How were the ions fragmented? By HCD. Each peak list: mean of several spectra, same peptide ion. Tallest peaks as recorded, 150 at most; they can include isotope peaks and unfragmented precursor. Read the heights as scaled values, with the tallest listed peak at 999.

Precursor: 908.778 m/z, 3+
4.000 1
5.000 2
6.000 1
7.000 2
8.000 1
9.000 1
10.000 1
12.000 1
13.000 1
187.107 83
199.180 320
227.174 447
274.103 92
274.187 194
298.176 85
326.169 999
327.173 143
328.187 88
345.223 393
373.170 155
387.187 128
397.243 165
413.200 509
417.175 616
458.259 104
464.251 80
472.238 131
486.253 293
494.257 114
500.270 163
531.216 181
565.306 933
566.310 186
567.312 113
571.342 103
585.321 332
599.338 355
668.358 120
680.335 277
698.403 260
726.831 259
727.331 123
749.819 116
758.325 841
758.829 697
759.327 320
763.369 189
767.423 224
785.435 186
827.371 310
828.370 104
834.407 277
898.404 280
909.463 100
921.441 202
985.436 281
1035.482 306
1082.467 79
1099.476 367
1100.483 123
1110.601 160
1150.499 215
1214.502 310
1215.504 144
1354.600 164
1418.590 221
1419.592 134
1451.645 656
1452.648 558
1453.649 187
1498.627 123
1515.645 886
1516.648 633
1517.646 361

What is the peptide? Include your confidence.
ILASDVVSPLDVPGFDNSAM[+15.9949]DGYAVR (0.99)

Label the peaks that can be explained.
mz,ion
187.107,VS internal
199.180,a2
227.174,b2
274.103,ASD internal
274.187,y2
298.176,SPL internal
326.169,PLD internal
327.173,PLD internal iso1
328.187,LDV internal
345.223,y3
373.170,ASDV internal
387.187,LASD internal
397.243,VSPL internal
413.200,SPLD internal
417.175,PGFD internal
500.270,b5
531.216,PGFDN internal
565.306,y5
566.310,y5 iso1
567.312,y5 iso2
571.342,a6
599.338,b6
680.335,y6
698.403,b7
749.819,y14-NH3++
758.325,y14++
758.829,y14++ iso1
759.327,y14++ iso2
763.369,y7-CH4SO
767.423,b8-H2O
785.435,b8
827.371,y7
828.370,y7 iso1
834.407,y8-CH4SO
898.404,y8
921.441,y9-CH4SO
985.436,y9
1035.482,y10-CH4SO
1099.476,y10
1100.483,y10 iso1
1110.601,b11
1150.499,y11-CH4SO
1214.502,y11
1215.504,y11 iso1
1354.600,y13-CH4SO
1418.590,y13
1419.592,y13 iso1
1451.645,y14-CH4SO
1452.648,y14-CH4SO iso1
1453.649,y14-CH4SO iso2
1498.627,y14-NH3
1515.645,y14
1516.648,y14 iso1
1517.646,y14 iso2

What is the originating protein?
Molybdopterin molybdenumtransferase (moeA, P12281), residues 39 to 64.